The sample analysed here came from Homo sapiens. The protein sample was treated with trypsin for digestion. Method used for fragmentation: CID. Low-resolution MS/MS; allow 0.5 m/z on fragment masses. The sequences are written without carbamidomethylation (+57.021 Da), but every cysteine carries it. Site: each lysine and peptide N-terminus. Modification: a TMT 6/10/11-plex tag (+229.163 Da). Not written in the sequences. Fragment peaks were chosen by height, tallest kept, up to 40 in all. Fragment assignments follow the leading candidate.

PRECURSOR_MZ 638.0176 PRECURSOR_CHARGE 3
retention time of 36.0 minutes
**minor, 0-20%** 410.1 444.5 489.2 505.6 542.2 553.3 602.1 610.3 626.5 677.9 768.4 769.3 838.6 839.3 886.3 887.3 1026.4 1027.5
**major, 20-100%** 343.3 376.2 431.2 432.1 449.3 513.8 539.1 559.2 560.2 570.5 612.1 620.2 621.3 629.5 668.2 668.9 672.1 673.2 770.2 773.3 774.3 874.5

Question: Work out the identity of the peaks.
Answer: [(343.3, "b1"), (431.2, "y4"), (513.8, "b7²⁺"), (542.2, "y5-NH3"), (553.3, "b3"), (559.2, "y5"), (560.2, "y5 isotope"), (570.5, "b8²⁺"), (621.3, "b9²⁺"), (672.1, "y6"), (677.9, "b10²⁺"), (768.4, "b5"), (770.2, "b12²⁺"), (773.3, "y7"), (838.6, "b13²⁺"), (886.3, "y8"), (1026.4, "b7")]

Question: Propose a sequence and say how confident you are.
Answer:
1. IPLSQEEITLQGHAF (0.99)

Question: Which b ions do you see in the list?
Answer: b1, b3, b5, b7, b8, b9, b10, b12 and b13.

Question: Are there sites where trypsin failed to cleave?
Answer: Missed sites: 0.

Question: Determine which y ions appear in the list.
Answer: y4, y5, y6, y7 and y8.